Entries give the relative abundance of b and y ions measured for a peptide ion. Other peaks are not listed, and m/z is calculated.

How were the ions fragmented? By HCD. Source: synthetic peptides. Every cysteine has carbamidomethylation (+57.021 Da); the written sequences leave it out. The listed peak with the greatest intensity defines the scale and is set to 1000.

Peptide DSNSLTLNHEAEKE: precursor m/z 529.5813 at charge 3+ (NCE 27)
[148.060,524] = y1
[203.066,308] = b2
[276.155,129] = y2
[317.109,51] = b3
[371.672,61] = y6(2+)
[404.141,90] = b4
[428.693,97] = y7(2+)
[476.235,67] = y4
[485.235,320] = y8(2+)
[535.759,1000] = y9(2+)
[592.301,600] = y10(2+)
[605.278,58] = y5
[635.817,774] = y11(2+)
[692.839,745] = y12(2+)
[736.355,53] = y13(2+)
[742.337,74] = y6
[856.380,87] = y7
[969.464,41] = y8
[1070.511,63] = y9

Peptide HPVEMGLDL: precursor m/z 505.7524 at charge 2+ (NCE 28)
[132.102,1000] = y1
[235.119,202] = b2
[247.129,831] = y2
[463.230,156] = b4
[594.270,222] = b5
[651.292,743] = b6
[764.376,647] = b7
[879.403,812] = b8

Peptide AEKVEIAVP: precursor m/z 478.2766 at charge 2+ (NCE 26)
[116.071,1000] = y1
[215.139,94] = y2
[371.211,54] = b7(2+)
[428.250,63] = b4
[557.293,64] = b5
[670.377,88] = b6
[741.414,528] = b7
[840.483,511] = b8

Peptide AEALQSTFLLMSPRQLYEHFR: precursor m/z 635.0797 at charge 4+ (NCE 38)
[175.119,233] = y1
[201.087,1000] = b2
[272.124,581] = b3
[322.187,59] = y2
[385.208,63] = b4
[459.246,214] = y3
[513.267,17] = b5
[588.289,72] = y4
[623.328,171] = y9(2+)
[666.844,394] = y10(2+)
[701.346,35] = b7
[732.364,848] = y11(2+)
[751.352,58] = y5
[788.906,997] = y12(2+)
[837.438,35] = b15(2+)
[845.448,600] = y13(2+)
[848.415,18] = b8
[864.436,53] = y6
[918.983,305] = y14(2+)
[961.499,27] = b9
[969.506,215] = y15(2+)
[992.495,70] = y7
[1013.022,300] = y16(2+)
[1077.052,71] = y17(2+)

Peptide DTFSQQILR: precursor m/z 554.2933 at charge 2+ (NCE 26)
[175.119,263] = y1
[217.082,399] = b2
[288.203,290] = y2
[329.206,58] = y5(2+)
[364.150,89] = b3
[372.722,49] = y6(2+)
[401.287,206] = y3
[446.256,685] = y7(2+)
[451.182,99] = b4
[496.780,44] = y8(2+)
[529.346,379] = y4
[579.241,26] = b5
[657.404,397] = y5
[707.299,45] = b6
[744.436,1000] = y6
[820.384,44] = b7
[891.505,507] = y7
[933.468,17] = b8

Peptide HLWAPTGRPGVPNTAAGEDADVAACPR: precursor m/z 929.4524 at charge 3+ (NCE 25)
[175.119,13] = y1
[251.150,1000] = b2
[272.172,23] = y2
[432.202,18] = y3
[437.230,220] = b3
[460.248,9] = b8(2+)
[503.239,19] = y4
[508.267,320] = b4
[574.277,34] = y5
[586.820,44] = b11(2+)
[673.345,104] = y6
[692.368,13] = b13(2+)
[742.891,28] = b14(2+)
[778.410,47] = b15(2+)
[788.372,22] = y7
[807.862,58] = y16(2+)
[813.929,55] = b16(2+)
[842.439,21] = b17(2+)
[859.409,66] = y8
[906.961,26] = b18(2+)
[919.490,26] = b8
[934.434,29] = y19(2+)
[964.474,38] = b19(2+)
[974.436,45] = y9
[999.993,15] = b20(2+)
[1057.506,40] = b21(2+)
[1091.519,16] = y22(2+)
[1103.479,14] = y10
[1107.040,17] = b22(2+)
[1140.045,458] = y23(2+)
[1160.500,64] = y11
[1172.632,46] = b11
[1175.564,313] = y24(2+)
[1178.078,10] = b24(2+)
[1231.537,55] = y12
[1268.604,896] = y25(2+)
[1302.574,20] = y13
[1325.146,97] = y26(2+)

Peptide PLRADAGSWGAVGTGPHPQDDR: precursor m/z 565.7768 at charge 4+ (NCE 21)
[175.119,19] = y1
[277.158,16] = b5(2+)
[290.146,81] = y2
[384.704,63] = b8(2+)
[393.523,89] = y11(3+)
[417.202,24] = y12(3+)
[432.702,23] = y7(2+)
[436.209,19] = y13(3+)
[461.212,42] = y8(2+)
[477.743,170] = b9(2+)
[498.236,152] = y14(3+)
[506.254,200] = b10(2+)
[511.736,105] = y9(2+)
[527.246,33] = y15(3+)
[540.247,1000] = y10(2+)
[541.773,381] = b11(2+)
[589.781,574] = y11(2+)
[591.307,217] = b12(2+)
[619.817,21] = b13(2+)
[625.300,291] = y12(2+)
[630.284,42] = y5
[653.810,837] = y13(2+)
[681.368,48] = b7
[746.850,61] = y14(2+)
[747.378,111] = b16(2+)
[768.400,242] = b8
[790.366,31] = y15(2+)
[954.479,50] = b9
[1011.501,34] = b10
[1082.538,54] = b11

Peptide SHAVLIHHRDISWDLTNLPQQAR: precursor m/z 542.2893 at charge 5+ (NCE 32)
[175.119,57] = y1
[198.106,5] = b4(2+)
[225.098,188] = b2
[246.156,37] = y2
[296.135,74] = b3
[300.167,366] = y5(2+)
[356.709,12] = y6(2+)
[374.215,136] = y3
[379.719,23] = b7(2+)
[395.204,56] = b4
[456.249,21] = b12(3+)
[502.273,206] = y4
[508.288,63] = b5
[518.276,24] = b13(3+)
[556.618,487] = b14(3+)
[583.812,39] = b10(2+)
[594.313,71] = b15(3+)
[599.326,1000] = y5
[621.372,47] = b6
[627.995,37] = b16(3+)
[640.355,37] = b11(2+)
[666.010,26] = b17(3+)
[683.871,35] = b12(2+)
[712.410,24] = y6
[758.431,30] = b7
[776.910,19] = b13(2+)
[821.428,19] = b21(3+)
[834.424,417] = b14(2+)
[890.966,74] = b15(2+)
[941.490,17] = b16(2+)
[998.511,40] = b17(2+)

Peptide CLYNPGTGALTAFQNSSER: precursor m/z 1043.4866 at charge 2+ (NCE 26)
[175.119,52] = y1
[274.122,515] = b2
[304.162,29] = y2
[391.194,52] = y3
[437.185,490] = b3
[478.226,71] = y4
[551.228,659] = b4
[592.269,127] = y5
[648.281,56] = b5
[705.302,47] = b6
[720.327,207] = y6
[768.376,1000] = y15(2+)
[806.350,135] = b7
[825.398,305] = y16(2+)
[863.372,46] = b8
[867.396,317] = y7
[906.929,150] = y17(2+)
[934.409,106] = b9
[938.433,315] = y8
[1039.480,458] = y9
[1047.493,100] = b10
[1148.541,70] = b11
[1152.564,252] = y10
[1219.578,46] = b12
[1223.601,125] = y11
[1280.623,402] = y12
[1366.646,36] = b13
[1381.671,107] = y13
[1438.692,99] = y14
[1494.705,13] = b14
[1535.745,842] = y15
[1649.788,136] = y16
[1812.851,13] = y17

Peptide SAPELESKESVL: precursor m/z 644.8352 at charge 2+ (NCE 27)
[132.102,32] = y1
[159.076,23] = b2
[231.170,20] = y2
[256.129,6] = b3
[318.202,2] = y3
[385.172,15] = b4
[421.716,1] = b8(2+)
[447.245,4] = y4
[498.256,15] = b5
[529.754,17] = b10(2+)
[565.801,1000] = y10(2+)
[575.340,14] = y5
[579.288,8] = b11(2+)
[601.319,11] = y11(2+)
[627.298,12] = b6
[662.372,46] = y6
[714.330,4] = b7
[791.415,59] = y7
[842.425,3] = b8
[904.499,72] = y8
[971.468,13] = b9
[1033.541,24] = y9
[1058.500,43] = b10
[1130.594,32] = y10
[1157.568,14] = b11